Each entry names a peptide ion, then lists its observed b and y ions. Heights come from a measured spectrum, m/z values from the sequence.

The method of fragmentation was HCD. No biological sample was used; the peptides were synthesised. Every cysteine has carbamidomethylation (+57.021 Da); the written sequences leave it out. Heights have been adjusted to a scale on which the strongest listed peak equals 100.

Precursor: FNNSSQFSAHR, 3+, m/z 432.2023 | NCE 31
156.593; 1.00 [y_2++] | 175.119; 28.00 [y_1] | 192.111; 2.00 [y_3++] | 235.627; 8.00 [y_4++] | 262.119; 27.00 [b_2] | 309.161; 8.00 [y_5++] | 312.178; 25.00 [y_2] | 373.191; 3.00 [y_6++]
376.162; 5.00 [b_3] | 383.215; 36.01 [y_3] | 416.707; 10.00 [y_7++] | 460.223; 12.00 [y_8++] | 463.194; 3.00 [b_4] | 470.247; 100.00 [y_4] | 517.244; 12.00 [y_9++] | 550.226; 3.00 [b_5]
574.266; 11.00 [y_10++] | 617.315; 91.02 [y_5] | 678.284; 1.00 [b_6] | 745.374; 26.00 [y_6] | 832.406; 30.00 [y_7] | 919.438; 15.00 [y_8]

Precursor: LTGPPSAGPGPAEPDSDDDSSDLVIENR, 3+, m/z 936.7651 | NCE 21
175.119; 4.00 [y_1] | 289.162; 11.00 [y_2] | 418.204; 25.00 [y_3] | 531.289; 36.01 [y_4] | 553.298; 8.00 [b_6] | 624.335; 22.00 [b_7] | 630.357; 15.00 [y_5] | 681.357; 16.00 [b_8]
743.441; 5.00 [y_6] | 835.431; 10.00 [b_10] | 838.866; 100.00 [y_15++] | 858.468; 8.00 [y_7] | 903.387; 11.00 [y_16++] | 945.500; 10.00 [y_8] | 987.432; 8.00 [y_18++] | 1003.521; 14.00 [b_12]
1032.532; 8.00 [y_9] | 1064.469; 16.00 [y_20++] | 1092.980; 21.00 [y_21++] | 1132.563; 68.02 [b_13] | 1147.559; 6.00 [y_10] | 1220.541; 3.00 [y_24++] | 1262.586; 5.00 [y_11] | 1344.643; 3.00 [b_15]
1676.725; 7.00 [y_15]

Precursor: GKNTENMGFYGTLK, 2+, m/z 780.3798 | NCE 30
147.113; 41.99 [y_1] | 186.124; 89.99 [b_2] | 260.197; 25.00 [y_2] | 300.167; 35.01 [b_3] | 361.245; 12.00 [y_3] | 401.214; 18.99 [b_4] | 418.266; 42.99 [y_4] | 530.257; 20.00 [b_5]
581.329; 49.00 [y_5] | 644.300; 12.00 [b_6] | 687.822; 2.00 [y_12++] | 728.398; 18.01 [y_6] | 751.869; 18.01 [y_13++] | 775.340; 15.00 [b_7] | 785.419; 100.00 [y_7] | 832.362; 3.00 [b_8]
916.460; 48.00 [y_8] | 979.430; 13.00 [b_9] | 1030.503; 91.02 [y_9] | 1142.494; 15.00 [b_10] | 1159.545; 58.01 [y_10] | 1199.515; 7.00 [b_11] | 1260.593; 64.99 [y_11] | 1300.563; 15.00 [b_12]
1374.636; 75.00 [y_12] | 1413.647; 9.00 [b_13]

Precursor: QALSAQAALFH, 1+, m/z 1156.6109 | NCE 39
156.077; 100.00 [y_1] | 200.103; 56.98 [b_2] | 303.145; 38.99 [y_2] | 313.187; 31.01 [b_3] | 400.219; 11.00 [b_4] | 416.229; 6.00 [y_3] | 471.256; 16.00 [b_5] | 487.266; 7.00 [y_4]
558.303; 3.00 [y_5] | 599.315; 3.00 [b_6] | 670.352; 4.00 [b_7] | 741.389; 2.00 [b_8]